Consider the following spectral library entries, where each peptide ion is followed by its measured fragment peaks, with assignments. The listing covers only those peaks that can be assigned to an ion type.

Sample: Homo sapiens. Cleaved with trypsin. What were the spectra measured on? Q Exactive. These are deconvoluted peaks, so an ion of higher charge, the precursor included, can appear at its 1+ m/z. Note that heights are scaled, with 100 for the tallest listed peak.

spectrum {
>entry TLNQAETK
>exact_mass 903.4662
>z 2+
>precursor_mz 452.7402
m/z;Relative;Annotation
803.420;2.0;y7
690.340;91.7;y6
673.313;12.7;y6-NH3
672.325;3.2;y6-H2O
576.295;3.0;y5
559.275;7.6;y5-NH3
558.294;1.8;y5-H2O
448.240;10.7;y4
443.186;5.9;int NQAE
377.203;6.7;y3
359.191;6.7;y3-H2O
314.144;2.8;int NQA
248.159;9.5;y2
243.108;9.5;int NQ
215.138;16.0;b2
197.127;1.7;b2-H2O
187.144;100.0;a2
147.112;3.3;y1
}
P(correct): 99%

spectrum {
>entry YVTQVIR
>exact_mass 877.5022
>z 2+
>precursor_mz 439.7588
m/z;Relative;Annotation
715.439;9.2;y6
616.374;100.0;y5
515.328;7.3;y4
498.302;1.4;y4-NH3
430.751;1.7;precursor-H2O^2
387.270;7.0;y3
370.244;1.6;y3-NH3
349.221;1.4;y6-H2O^2
288.201;4.7;y2
263.138;7.6;b2
235.143;40.6;a2
230.113;4.9;int TQ
201.122;1.3;int VT
183.112;1.1;int VT-H2O
175.118;12.2;y1
173.127;2.2;int VT-CO
158.091;1.7;y1-NH3
}
P(correct): 99%